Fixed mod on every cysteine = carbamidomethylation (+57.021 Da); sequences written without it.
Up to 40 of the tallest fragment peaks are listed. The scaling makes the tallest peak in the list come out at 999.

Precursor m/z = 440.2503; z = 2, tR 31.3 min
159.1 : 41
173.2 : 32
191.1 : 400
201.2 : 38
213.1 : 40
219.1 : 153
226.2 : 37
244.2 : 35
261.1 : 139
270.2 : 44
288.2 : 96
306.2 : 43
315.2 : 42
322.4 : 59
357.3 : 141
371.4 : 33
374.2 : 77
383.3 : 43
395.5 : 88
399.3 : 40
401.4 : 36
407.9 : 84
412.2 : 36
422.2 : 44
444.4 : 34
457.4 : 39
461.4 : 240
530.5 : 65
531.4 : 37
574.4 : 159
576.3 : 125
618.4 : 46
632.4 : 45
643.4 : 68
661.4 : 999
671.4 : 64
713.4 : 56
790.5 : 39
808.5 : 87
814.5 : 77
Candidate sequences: {"AFSLSLNK": "99%"}
Elemental formula: C40H66N10O12 | Monoisotopic mass: 878.4862 Da | Mass error: -0.1 ppm | Matched intensity: 66% | Bond coverage: 6 of 7 | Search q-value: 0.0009
Peak labels: a2 at 191.1; b2-H2O at 201.2; b2 at 219.1; y2-NH3 at 244.2; y2 at 261.1; b3 at 306.2; y3-NH3 at 357.3; y3 at 374.2; y4-NH3 at 444.4; y4 at 461.4; y5 at 574.4; y6-H2O at 643.4; y6 at 661.4; y7-H2O at 790.5; y7 at 808.5

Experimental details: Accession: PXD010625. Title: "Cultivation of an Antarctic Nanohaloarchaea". Sample details: run type: fraction series; organism: Candidatus Nanohaloarchaeum antarcticus with Halorubrum lacusprofundi (enrichment co-culture); material: cells (whole cell protein extract); extract: SDS-PAGE gel slice, in-gel trypsin digest; fraction: gel slice 95-175 kDa. The proteins underwent trypsin digestion. Instrument | Orbitrap Fusion Lumos. Fragments were measured at unit resolution, so match them within 0.5 m/z.